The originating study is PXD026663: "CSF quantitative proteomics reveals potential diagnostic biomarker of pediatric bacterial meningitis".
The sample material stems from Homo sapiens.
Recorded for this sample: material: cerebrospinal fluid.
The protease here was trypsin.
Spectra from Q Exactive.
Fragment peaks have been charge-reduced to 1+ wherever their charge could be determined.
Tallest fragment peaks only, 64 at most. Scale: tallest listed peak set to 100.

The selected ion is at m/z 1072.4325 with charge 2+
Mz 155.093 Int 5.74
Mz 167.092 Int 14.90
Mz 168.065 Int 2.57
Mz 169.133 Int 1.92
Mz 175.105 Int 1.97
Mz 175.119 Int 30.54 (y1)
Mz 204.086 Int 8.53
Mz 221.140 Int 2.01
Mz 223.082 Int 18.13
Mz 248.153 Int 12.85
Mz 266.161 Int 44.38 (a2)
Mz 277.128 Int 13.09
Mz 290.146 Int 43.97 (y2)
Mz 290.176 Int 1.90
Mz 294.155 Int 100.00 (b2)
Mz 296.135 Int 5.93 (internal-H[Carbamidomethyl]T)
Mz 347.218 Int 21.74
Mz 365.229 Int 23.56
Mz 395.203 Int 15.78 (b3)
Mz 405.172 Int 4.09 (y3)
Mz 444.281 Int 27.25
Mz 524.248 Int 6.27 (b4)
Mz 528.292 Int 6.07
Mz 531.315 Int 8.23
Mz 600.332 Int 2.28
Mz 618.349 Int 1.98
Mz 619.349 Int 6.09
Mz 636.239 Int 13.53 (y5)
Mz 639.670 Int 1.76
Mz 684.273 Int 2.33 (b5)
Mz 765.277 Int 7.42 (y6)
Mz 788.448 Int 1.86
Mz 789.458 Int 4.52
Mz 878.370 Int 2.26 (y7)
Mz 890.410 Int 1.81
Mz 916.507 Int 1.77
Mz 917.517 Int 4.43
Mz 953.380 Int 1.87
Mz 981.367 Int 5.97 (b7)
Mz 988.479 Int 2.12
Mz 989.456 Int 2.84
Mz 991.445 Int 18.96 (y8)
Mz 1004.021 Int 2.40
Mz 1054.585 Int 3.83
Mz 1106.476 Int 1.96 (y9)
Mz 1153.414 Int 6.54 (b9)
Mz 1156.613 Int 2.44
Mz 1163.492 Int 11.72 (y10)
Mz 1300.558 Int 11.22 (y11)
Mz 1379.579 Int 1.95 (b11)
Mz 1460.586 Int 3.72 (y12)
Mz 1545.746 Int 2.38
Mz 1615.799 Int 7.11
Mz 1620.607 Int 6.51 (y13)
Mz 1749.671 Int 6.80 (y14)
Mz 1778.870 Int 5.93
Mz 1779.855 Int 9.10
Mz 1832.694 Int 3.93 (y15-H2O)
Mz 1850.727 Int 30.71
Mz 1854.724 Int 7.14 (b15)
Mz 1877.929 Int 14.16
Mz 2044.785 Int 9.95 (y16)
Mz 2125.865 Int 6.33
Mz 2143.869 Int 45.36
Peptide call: VH[Carbamidomethyl]TEC[Carbamidomethyl]C[Carbamidomethyl]HGDLLEC[Carbamidomethyl]ADDR
Reliability: high, 85%
Other contenders: [Carbamidomethyl]-VHTEC[Carbamidomethyl]C[Carbamidomethyl]HGDLLEC[Carbamidomethyl]ADDR - very low, 5%
Same sequence; the site is what is uncertain.
Modifications: carbamidomethylation on H2, carbamidomethylation on C5, carbamidomethylation on C6 and carbamidomethylation on C13; Elemental formula: C83H130N28O33S3; Theoretical neutral mass: 2142.8517 Da; Mass error: -0.6 ppm; Intensity explained: 53%; Bond coverage: 15 of 16; Protein: Albumin (ALB, P02768); Species: Homo sapiens; Measured neutral mass: 2142.850 Da; Order not fixed by the main ion series: C13-A14